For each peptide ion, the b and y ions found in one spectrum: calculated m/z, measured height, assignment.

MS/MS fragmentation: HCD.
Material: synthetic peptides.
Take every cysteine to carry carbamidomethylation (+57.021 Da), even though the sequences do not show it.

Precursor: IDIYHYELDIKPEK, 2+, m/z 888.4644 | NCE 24
<peaks>
- 147.113/600 = y1
- 342.202/900 = b3
- 373.208/10000 = y3
- 501.303/2200 = y4
- 614.387/2900 = y5
- 636.335/2500 = y10++
- 642.325/2300 = b5
- 717.867/2300 = y11++
- 729.414/1300 = y6
- 774.409/4600 = y12++
- 805.388/1400 = b6
- 815.412/1100 = b13++
- 831.922/900 = y13++
- 934.430/1300 = b7
- 971.541/800 = y8
- 1047.515/1300 = b8
- 1134.604/3601 = y9
- 1162.542/3999 = b9
- 1271.663/1000 = y10
- 1275.626/2200 = b10
- 1403.721/3101 = b11
</peaks>

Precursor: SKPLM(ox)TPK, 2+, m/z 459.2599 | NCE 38
<peaks>
- 147.113/1464 = y1
- 216.134/3171 = b2
- 244.166/5488 = y2
- 313.187/244 = b3
- 345.213/2439 = y3
- 351.696/2317 = y6++
- 492.249/2073 = y4
- 605.333/2683 = y5
- 702.385/10000 = y6
</peaks>

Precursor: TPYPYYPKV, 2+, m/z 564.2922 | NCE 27
<peaks>
- 118.086/300 = y1
- 199.108/2900 = b2
- 246.181/600 = y2
- 343.234/3601 = y3
- 362.171/3101 = b3
- 383.710/2100 = y6++
- 459.224/200 = b4
- 465.242/4099 = y7++
- 505.753/500 = b8++
- 506.297/900 = y4
- 513.768/3401 = y8++
- 622.287/700 = b5
- 669.361/900 = y5
- 766.413/10000 = y6
- 785.350/3000 = b6
- 882.403/400 = b7
- 929.477/3601 = y7
- 1010.498/200 = b8
- 1026.530/500 = y8
</peaks>

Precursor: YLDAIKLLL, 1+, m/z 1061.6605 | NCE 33
<peaks>
- 245.186/600 = y2
- 277.155/1500 = b2
- 392.182/7798 = b3
- 463.219/10000 = b4
- 486.365/2100 = y4
- 576.303/3999 = b5
- 704.398/1500 = b6
- 817.482/6201 = b7
- 930.566/2200 = b8
</peaks>

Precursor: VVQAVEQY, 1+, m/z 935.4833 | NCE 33
<peaks>
- 182.081/600 = y1
- 199.144/1300 = b2
- 310.140/1000 = y2
- 327.203/7100 = b3
- 398.240/10000 = b4
- 439.182/300 = y3
- 497.308/1500 = b5
- 538.251/400 = y4
- 626.351/700 = b6
- 737.346/200 = y6
- 754.409/200 = b7
</peaks>

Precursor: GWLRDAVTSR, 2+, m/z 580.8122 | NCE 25
<peaks>
- 175.119/1400 = y1
- 244.108/900 = b2
- 262.151/200 = y2
- 363.199/300 = y3
- 402.720/300 = y7++
- 459.262/1300 = y8++
- 513.293/600 = b4
- 533.304/2400 = y5
- 552.301/10000 = y9++
- 628.320/2400 = b5
- 648.331/1000 = y6
- 699.357/400 = b6
- 798.426/900 = b7
- 804.432/400 = y7
- 899.473/400 = b8
- 917.516/500 = y8
- 986.505/1100 = b9
</peaks>

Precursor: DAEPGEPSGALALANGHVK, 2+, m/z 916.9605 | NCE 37
<peaks>
- 147.113/800 = y1
- 187.071/5400 = b2
- 316.114/1000 = b3
- 383.240/800 = y3
- 440.262/1200 = y4
- 554.305/2300 = y5
- 617.849/900 = y13++
- 625.342/4399 = y6
- 738.426/3401 = y7
- 759.407/1200 = y16++
- 809.463/3799 = y8
- 922.547/3000 = y9
- 1050.605/2400 = y11
- 1137.637/1100 = y12
- 1234.690/10000 = y13
</peaks>

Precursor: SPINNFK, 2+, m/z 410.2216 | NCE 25
<peaks>
- 147.113/300 = y1
- 185.092/1300 = b2
- 294.181/300 = y2
- 298.176/200 = b3
- 318.179/200 = y5++
- 366.706/10000 = y6++
- 408.224/400 = y3
- 522.267/3101 = y4
- 526.262/100 = b5
- 635.351/4600 = y5
- 732.404/1000 = y6
</peaks>